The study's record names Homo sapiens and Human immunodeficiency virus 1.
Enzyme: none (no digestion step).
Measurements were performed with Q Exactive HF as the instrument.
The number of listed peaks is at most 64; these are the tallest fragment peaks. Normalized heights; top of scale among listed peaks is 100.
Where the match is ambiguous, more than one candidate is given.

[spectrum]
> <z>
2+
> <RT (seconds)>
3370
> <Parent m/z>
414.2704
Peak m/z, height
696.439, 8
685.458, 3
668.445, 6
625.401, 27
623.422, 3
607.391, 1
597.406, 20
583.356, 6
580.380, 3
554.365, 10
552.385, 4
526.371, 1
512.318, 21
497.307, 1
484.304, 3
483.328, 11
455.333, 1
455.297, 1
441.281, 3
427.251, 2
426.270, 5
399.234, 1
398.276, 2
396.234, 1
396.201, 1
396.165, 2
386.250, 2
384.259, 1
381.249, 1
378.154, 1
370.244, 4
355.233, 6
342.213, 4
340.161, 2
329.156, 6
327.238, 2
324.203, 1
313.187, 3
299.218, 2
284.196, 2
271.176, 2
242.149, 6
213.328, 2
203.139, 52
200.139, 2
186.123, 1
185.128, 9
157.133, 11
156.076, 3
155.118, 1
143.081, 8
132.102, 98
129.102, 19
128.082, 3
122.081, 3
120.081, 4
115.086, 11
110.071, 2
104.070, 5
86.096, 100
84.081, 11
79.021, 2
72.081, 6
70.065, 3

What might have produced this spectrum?
AAKAGLLAL - 99%

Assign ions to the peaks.
immonium K-NH3 (84.081), immonium L/I (86.096), a2+ (115.086), y1+ (132.102), b2+ (143.081), y2-H2O+ (185.128), AK internal (200.139), y2+ (203.139), AGL internal (242.149), b3+ (271.176), GLL internal (284.196), b4-H2O+ (324.203), b4+ (342.213), AGLL internal (355.233), KAGL internal (370.244), b5+ (399.234), b6+ (512.318), a7+ (597.406), b7-H2O+ (607.391), b7+ (625.401), a8+ (668.445), y7+ (685.458), b8+ (696.439)

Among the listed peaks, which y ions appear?
y1, y2 and y7.

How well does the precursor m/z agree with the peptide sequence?
The m/z calculates to 414.2711, so the error is -1.7 ppm.